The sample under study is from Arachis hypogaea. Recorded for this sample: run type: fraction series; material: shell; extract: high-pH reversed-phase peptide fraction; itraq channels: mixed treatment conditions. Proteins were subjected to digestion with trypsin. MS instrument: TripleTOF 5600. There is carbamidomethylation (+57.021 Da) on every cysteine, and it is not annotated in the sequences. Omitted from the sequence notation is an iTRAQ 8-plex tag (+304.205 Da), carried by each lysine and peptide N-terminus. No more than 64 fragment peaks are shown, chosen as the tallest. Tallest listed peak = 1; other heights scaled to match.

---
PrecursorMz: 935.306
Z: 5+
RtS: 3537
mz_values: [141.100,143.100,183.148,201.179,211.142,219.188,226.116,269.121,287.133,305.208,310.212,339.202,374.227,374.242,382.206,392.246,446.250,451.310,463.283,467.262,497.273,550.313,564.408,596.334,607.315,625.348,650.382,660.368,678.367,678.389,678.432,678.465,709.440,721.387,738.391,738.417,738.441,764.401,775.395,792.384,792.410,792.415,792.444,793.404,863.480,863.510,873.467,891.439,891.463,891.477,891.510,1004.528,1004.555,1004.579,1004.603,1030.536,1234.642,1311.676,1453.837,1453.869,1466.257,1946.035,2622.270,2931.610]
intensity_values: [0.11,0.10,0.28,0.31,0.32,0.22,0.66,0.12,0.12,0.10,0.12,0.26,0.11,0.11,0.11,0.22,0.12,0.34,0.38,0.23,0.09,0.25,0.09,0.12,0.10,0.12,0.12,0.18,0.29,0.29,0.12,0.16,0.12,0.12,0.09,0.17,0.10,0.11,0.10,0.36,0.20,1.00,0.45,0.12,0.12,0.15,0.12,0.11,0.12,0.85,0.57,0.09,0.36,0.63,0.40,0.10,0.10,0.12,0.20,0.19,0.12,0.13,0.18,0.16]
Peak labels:
m/z 451.310: y1 +K
m/z 564.408: y2 +I
m/z 1453.837: y10
m/z 1946.035: y14
m/z 1030.536: y15++ +N
m/z 2622.270: y20
m/z 1311.676: y20++
m/z 1466.257: y23++ +PLV
m/z 392.246: b1 +S
m/z 463.283: b2 +A
m/z 550.313: b3 +S
m/z 678.367: b4 +Q
m/z 792.415: b5 +N
m/z 891.477: b6 +V
m/z 1004.579: b7 +I
m/z 660.368: b4-H2O
m/z 775.395: b5-NH3
m/z 873.467: b6-H2O
m/z 650.382: a4
m/z 310.212: int VIP
m/z 339.202: int IPQ
m/z 467.262: int PQLQ
Best match: SASQNVIPQLQSALPLVGQTEFNTFEDVRDLYEGGIK
Estimated confidence: 0.90
Next best: -
Chemical formula: C194[13C]14H331N53[15N]2O66
Calculated monoisotopic mass: 4671.4646 Da
Explained intensity: 43%
Bonds covered: 14 of 36
Protein: Lipoxygenase (Ahy_B09g095845, A0A444XH89)
Residues: 289-325
Taxon: Arachis hypogaea